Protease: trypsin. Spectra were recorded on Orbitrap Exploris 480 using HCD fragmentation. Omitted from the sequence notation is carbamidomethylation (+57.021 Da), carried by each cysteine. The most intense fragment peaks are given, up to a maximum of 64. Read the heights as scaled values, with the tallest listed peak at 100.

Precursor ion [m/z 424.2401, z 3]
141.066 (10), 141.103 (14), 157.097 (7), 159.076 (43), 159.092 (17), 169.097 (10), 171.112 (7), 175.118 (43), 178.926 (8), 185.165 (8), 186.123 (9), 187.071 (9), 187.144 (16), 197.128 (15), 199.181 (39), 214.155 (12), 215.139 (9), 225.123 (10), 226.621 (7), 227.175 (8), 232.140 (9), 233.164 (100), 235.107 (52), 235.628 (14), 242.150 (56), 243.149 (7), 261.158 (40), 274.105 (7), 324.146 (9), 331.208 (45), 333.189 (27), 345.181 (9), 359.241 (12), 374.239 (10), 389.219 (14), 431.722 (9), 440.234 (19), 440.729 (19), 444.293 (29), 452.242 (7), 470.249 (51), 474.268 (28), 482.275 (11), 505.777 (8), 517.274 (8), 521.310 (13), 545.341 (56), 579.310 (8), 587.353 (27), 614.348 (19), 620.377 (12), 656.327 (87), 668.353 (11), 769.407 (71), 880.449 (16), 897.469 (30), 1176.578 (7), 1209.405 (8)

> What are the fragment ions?
141.066 → int. TG-18
159.076 → int. TG
159.092 → immonium W
175.118 → y1
214.155 → int. LQ-28
226.621 → y4-18^2+
232.140 → y2
233.164 → a2
235.628 → y4^2+
242.150 → int. LQ
243.149 → b2-18
261.158 → b2
324.146 → int. WH
333.189 → y3
374.239 → b3
389.219 → int. FLQ
440.234 → y7-18^2+
440.729 → y7-17^2+
452.242 → y4-18
470.249 → y4
505.777 → y8^2+
579.310 → y9^2+
656.327 → y5
769.407 → y6
880.449 → y7-17
897.469 → y7

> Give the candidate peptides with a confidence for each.
IFLQIWHTGR
Confidence: confident
Competing matches: none

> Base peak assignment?
The signal at m/z 233.164 is annotated a2: the first 2 residues (IF), charge 1+, minus CO.

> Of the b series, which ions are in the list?
b2 and b3.

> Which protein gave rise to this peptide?
N-ethylmaleimide reductase, FMN-linked (nemA, Q1LFV6), residues 104 to 113.

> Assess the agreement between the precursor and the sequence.
Expected m/z 424.2400; deviation +0.2 ppm.